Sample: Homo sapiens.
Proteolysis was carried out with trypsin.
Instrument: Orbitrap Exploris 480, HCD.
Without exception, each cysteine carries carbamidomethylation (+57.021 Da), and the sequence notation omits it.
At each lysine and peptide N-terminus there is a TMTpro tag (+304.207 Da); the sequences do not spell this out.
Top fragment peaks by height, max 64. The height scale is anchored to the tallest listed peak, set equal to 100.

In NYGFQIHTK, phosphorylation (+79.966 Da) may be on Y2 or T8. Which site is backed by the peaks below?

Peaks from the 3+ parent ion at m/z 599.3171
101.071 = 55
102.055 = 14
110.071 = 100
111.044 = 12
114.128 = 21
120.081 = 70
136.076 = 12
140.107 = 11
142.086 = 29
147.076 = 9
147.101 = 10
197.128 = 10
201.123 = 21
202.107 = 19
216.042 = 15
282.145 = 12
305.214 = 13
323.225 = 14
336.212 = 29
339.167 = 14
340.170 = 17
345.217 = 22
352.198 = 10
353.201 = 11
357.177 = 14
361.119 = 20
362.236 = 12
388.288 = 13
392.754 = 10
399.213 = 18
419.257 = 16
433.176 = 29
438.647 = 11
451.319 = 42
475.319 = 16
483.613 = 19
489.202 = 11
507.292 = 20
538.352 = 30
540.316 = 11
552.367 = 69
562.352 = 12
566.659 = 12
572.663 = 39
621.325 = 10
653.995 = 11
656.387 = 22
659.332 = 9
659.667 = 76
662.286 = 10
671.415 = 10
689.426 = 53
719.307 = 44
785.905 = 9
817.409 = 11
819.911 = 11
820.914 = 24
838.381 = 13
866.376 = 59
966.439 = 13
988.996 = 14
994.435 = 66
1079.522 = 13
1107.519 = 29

The answer is Y2, corresponding to NY[+79.9663]GFQIHTK. Fits Y2, not T8: y2 at 552.367, b4 at 866.376 and b5 at 994.435.

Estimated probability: 0.99
Explained peaks: H immonium (110.07); F immonium (120.08); y2 (552.37); b5 (994.44); b4 (866.38); Q immonium (101.07); y3 (689.43); b3 (719.31); y1 (451.32); y3-H2O 2+ (336.21); b6 (1107.52); y3 2+ (345.22); b1 (419.26); Y(ph) immonium (216.04); a5 (966.44); whole tag (305.21); a6 (1079.52); a4 (838.38); Y immonium (136.08); p-H3PO4 3+ (566.66); y4-H2O 2+ (392.75); int(IHT) (352.20); b2 (662.29); y3-H2O (671.42)